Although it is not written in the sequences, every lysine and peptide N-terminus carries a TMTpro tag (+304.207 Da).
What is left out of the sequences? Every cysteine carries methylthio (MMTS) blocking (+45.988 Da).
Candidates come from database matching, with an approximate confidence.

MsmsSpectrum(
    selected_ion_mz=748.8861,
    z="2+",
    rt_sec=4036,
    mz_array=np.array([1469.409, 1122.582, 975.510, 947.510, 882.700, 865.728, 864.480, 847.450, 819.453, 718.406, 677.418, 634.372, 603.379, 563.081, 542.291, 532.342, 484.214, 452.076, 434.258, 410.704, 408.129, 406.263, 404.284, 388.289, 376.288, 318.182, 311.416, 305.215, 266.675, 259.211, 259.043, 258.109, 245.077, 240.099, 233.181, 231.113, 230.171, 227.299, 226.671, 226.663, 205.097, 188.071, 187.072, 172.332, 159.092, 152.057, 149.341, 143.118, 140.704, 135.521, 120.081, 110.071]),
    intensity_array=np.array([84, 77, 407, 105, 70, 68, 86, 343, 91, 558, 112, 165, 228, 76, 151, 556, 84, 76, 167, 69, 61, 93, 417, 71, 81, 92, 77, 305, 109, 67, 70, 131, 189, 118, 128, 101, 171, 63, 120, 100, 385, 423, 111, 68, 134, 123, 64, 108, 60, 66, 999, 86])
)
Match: VQADEQFGIW
Confidence in the match: 99%
PTMs: only the fixed ones; Theoretical neutral mass: 1495.7632 Da; Error: -3.7 ppm; Intensity explained: 61%; Bonds covered: 9 of 9; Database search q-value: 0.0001; Observed mass: 1495.758 Da; Peptide ends: one end was not made by the enzyme
Peak annotations: 205.097 -> y(1), 318.182 -> y(2), 404.284 -> b(1), 532.342 -> b(2), 603.379 -> b(3), 718.406 -> b(4), 847.450 -> b(5), 975.510 -> b(6), 1122.582 -> b(7), 376.288 -> a(1), 819.453 -> a(5), 947.510 -> a(6), 187.072 -> AD internal, 240.099 -> EQ-H2O internal, 245.077 -> DE internal, 258.109 -> EQ internal, 120.081 -> F immonium, 159.092 -> W immonium, 305.215 -> cleaved tag

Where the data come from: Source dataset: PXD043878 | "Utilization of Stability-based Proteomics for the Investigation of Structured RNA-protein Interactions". This sample is of Homo sapiens origin. The sample: strain: LNCaP; material: nuclear lysate. Proteins were subjected to digestion with trypsin. Setup: Orbitrap Exploris 480, HCD.